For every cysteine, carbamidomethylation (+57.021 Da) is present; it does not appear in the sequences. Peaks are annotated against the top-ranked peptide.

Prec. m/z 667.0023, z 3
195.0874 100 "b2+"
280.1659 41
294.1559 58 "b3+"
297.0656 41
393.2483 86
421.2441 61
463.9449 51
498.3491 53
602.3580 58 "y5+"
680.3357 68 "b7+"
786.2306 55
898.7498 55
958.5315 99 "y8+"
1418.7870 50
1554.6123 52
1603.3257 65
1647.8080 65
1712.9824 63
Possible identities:
1. GHVTGIDMTEDQLEVARK [0.90]
Chemical formula: C83H139N25O30S | Explained intensity: 34% | Observed mass: 1997.985 Da

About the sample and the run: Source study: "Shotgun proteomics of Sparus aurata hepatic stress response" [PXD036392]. The sample comes from Sparus aurata. The proteins had been digested by trypsin. The data come from Q Exactive.